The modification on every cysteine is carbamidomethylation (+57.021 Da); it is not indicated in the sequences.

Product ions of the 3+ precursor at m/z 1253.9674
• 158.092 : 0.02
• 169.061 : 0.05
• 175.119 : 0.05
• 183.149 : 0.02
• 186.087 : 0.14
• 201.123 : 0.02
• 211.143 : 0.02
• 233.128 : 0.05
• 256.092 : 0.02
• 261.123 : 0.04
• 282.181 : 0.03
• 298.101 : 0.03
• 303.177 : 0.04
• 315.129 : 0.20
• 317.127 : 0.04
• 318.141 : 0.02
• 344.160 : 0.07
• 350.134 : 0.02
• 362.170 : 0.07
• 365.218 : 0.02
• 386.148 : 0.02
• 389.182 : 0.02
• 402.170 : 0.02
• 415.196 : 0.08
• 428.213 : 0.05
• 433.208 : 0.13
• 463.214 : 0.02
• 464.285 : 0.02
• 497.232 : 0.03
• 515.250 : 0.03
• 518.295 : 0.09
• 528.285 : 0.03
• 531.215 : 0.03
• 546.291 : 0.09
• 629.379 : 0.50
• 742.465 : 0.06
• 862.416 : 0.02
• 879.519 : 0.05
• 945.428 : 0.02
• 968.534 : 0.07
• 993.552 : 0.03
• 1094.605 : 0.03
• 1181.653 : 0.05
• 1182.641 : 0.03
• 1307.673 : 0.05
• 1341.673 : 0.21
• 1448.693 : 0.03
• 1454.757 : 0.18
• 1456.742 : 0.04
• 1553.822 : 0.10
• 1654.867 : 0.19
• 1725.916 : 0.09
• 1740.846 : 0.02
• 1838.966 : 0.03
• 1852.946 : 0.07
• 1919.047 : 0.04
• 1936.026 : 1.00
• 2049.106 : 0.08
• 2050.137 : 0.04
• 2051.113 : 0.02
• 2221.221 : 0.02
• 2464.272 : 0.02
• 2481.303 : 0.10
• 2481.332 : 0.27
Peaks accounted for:
  175.119 y1+ +R
  629.379 y5+
  742.465 y6+ +I
  879.519 y7+ +H
  993.552 y8+ +N
  1094.605 y9+ +T
  1181.653 y10+ +S
  1341.673 y11+ +C
  1454.757 y12+ +I
  1553.822 y13+ +V
  1654.867 y14+ +T
  1725.916 y15+ +A
  1838.966 y16+ +L
  1936.026 y17+ +P
  968.534 y17++
  2049.106 y18+ +L
  2221.221 y20+ +TA
  2481.332 y22+ +PY
  186.087 b2+ +NA
  315.129 b3+ +E
  428.213 b4+ +I
  515.250 b5+ +S
  1919.047 y17-NH3+
  2464.272 y22-NH3+
  169.061 b2-NH3+
  298.101 b3-NH3+
  497.232 b5-H2O+
  945.428 b9-H2O+
  158.092 a2+
  183.149 int(LP-CO)
  201.123 int(IS)
  211.143 int(LP)
  233.128 int(PY-CO)
  261.123 int(PY)
  282.181 int(ALP)
  317.127 int(VCG)
  344.160 int(PYT-H2O)
  350.134 int(SFD)
  362.170 int(PYT)
  433.208 int(PYTA)
  546.291 int(PYTAL)
Proposed sequence: NAEISFDSVCGVPYTALPLATVICSTNHIPMLIR
How sure: 99%
Chemical formula: C166H267N43O50S3
Cleavages seen: 21 of 33
Precursor neutral mass: 3758.880 Da

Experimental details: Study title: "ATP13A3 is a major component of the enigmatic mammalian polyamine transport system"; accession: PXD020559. Taxonomy: Cricetulus griseus. Sample conditions: strain: CHO cells; material: cells; extract: membrane fraction. Peptides were produced with trypsin as the protease. MS instrument: Q Exactive HF. Note that fragments of known charge are reported as if singly charged.